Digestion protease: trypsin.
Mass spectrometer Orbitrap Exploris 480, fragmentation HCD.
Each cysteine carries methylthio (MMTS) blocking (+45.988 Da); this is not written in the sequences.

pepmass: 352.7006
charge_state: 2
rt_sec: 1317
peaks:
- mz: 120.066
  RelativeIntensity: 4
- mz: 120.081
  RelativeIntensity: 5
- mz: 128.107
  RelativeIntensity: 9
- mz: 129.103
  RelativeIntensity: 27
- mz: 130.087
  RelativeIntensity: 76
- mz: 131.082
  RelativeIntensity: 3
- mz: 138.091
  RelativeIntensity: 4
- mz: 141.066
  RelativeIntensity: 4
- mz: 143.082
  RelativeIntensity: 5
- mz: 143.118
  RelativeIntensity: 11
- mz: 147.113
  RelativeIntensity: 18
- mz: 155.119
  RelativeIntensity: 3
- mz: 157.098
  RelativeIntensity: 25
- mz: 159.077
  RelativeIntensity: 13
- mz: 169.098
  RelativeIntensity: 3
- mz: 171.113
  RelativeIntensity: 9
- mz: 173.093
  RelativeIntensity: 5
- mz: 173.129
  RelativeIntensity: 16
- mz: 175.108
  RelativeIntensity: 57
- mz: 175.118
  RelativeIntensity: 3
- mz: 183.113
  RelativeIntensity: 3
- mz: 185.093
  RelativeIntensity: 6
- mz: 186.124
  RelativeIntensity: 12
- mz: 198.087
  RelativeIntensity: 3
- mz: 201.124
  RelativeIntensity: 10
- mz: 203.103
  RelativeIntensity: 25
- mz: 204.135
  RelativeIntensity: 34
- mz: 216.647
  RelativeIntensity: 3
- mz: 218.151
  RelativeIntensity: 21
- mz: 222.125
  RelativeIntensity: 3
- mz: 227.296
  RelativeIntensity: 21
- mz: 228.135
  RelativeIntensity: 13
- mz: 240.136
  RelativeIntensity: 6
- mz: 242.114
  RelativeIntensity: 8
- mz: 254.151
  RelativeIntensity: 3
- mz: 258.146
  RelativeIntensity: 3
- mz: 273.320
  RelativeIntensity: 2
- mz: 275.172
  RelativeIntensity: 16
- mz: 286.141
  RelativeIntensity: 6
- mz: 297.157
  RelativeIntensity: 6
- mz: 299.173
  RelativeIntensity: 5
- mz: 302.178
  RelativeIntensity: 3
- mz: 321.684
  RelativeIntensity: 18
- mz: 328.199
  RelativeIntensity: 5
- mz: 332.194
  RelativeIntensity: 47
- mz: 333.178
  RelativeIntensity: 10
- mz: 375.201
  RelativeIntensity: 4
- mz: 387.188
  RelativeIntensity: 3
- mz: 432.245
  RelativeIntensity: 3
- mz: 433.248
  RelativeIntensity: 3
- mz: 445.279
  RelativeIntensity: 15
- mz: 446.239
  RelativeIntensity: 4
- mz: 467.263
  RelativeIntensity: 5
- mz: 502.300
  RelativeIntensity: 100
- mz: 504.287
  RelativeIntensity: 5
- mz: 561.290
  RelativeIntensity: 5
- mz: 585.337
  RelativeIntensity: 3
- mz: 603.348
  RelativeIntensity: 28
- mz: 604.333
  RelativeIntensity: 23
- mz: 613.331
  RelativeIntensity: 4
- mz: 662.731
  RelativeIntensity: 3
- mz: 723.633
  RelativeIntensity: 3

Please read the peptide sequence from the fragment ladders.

The precursor ion (m/z 352.7006, charge 2+) has a neutral mass of 703.387 Da.

y-ion series, C-terminus onward, starting at 19.018 (water plus a proton):
y1 147.113: +128.095 = K
y2 204.135: +57.022 = G
y3 275.172: +71.037 = A
y4 332.194: +57.022 = G
y5 445.279: +113.085 = L/I
y6 502.300: +57.021 = G
y7 603.348: +101.048 = T
From: last y ion; to: whole peptide (MH+); difference: 101.05 = T

Matched peptide: TTGLGAGK. Calculated mass: 703.386 Da. These steps cannot tell L from I.

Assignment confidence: 0.99
What each peak is: 129.103 -> y1-H2O, 130.087 -> y1-NH3, 131.082 -> int(TG-CO), 141.066 -> int(TG-H2O), 143.118 -> int(GL-CO), 147.113 -> y1, 159.077 -> int(TG), 171.113 -> int(GL), 175.108 -> a2, 185.093 -> b2-H2O, 186.124 -> y2-H2O, 203.103 -> b2, 204.135 -> y2, 228.135 -> int(GLG), 242.114 -> b3-H2O, 258.146 -> y3-NH3, 275.172 -> y3, 299.173 -> int(GLGA), 302.178 -> y7²⁺, 332.194 -> y4, 445.279 -> y5, 502.300 -> y6, 585.337 -> y7-H2O, 603.348 -> y7